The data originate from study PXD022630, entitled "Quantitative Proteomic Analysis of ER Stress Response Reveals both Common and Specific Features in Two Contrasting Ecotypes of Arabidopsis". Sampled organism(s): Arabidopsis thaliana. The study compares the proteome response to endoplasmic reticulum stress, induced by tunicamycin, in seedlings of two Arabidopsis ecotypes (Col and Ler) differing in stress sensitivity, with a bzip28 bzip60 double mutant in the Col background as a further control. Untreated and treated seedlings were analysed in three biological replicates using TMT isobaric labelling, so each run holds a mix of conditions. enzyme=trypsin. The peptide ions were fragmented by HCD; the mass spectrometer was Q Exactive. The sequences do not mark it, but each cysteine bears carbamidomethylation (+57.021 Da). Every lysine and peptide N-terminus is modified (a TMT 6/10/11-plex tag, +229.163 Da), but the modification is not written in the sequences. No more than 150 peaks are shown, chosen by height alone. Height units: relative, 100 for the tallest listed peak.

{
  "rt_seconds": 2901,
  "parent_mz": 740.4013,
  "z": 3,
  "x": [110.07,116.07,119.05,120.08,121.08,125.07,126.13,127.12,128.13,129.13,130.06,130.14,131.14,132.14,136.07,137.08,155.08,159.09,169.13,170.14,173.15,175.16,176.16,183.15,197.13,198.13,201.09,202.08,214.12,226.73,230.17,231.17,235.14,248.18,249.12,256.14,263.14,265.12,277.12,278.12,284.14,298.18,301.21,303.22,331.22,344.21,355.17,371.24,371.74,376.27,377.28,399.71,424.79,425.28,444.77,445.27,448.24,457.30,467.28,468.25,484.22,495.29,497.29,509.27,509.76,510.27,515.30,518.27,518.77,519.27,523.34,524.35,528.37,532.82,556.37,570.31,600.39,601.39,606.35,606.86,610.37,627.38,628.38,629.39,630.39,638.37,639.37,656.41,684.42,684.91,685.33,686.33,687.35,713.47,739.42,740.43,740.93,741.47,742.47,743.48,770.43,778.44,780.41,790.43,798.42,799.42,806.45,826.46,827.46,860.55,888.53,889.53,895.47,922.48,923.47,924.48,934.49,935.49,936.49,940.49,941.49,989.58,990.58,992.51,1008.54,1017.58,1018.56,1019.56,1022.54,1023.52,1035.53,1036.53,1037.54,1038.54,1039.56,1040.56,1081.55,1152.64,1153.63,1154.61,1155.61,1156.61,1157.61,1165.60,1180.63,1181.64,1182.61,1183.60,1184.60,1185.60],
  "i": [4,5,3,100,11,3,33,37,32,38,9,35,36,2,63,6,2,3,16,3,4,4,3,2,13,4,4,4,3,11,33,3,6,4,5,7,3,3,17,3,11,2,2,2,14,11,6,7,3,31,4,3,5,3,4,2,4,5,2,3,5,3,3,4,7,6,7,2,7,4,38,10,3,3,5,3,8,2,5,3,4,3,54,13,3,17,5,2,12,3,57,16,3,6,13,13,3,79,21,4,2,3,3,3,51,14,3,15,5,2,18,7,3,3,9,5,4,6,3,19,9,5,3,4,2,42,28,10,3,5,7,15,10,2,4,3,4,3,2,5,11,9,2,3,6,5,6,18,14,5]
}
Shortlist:
#1 TPSLIFEYVNSTDFK	99%
Mods: only the fixed ones | Chemical formula: C98[13C]8H161N19[15N]2O30 | Calculated mass: 2218.1927 Da | Intensity explained: 55% | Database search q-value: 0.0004 | Measured neutral mass: 2218.182 Da
Explained peaks:
376.27 y1
523.34 y2
638.37 y3
940.49 y6
1039.56 y7
331.22 b1
515.30 b3
628.38 b4
888.53 b6
1017.58 b7
1180.63 b8
922.48 y6-H2O
923.47 y6-NH3
1022.54 y7-NH3
497.29 b3-H2O
610.37 b4-H2O
303.22 a1
600.39 a4
860.55 a6
989.58 a7
1152.64 a8
202.08 int. NS
214.12 int. VN
235.14 int. YV-CO
249.12 int. FE-CO
263.14 int. YV
277.12 int. FE
298.18 int. PSL
120.08 F immonium
136.07 Y immonium
230.17 whole tag
126.13 reporter
127.12 reporter
128.13 reporter
129.13 reporter
130.14 reporter
131.14 reporter
121.08 F immonium isotope
132.14 reporter isotope
137.08 Y immonium isotope
231.17 whole tag isotope
278.12 int. FE isotope
377.28 y1 isotope
524.35 y2 isotope
601.39 a4 isotope
629.39 b4 isotope
630.39 b4 2nd isotope
639.37 y3 isotope
889.53 b6 isotope
924.48 y6-NH3 isotope
941.49 y6 isotope
990.58 a7 isotope
1018.56 b7 isotope
1019.56 b7 2nd isotope
1040.56 y7 isotope
1153.63 a8 isotope
1181.64 b8 isotope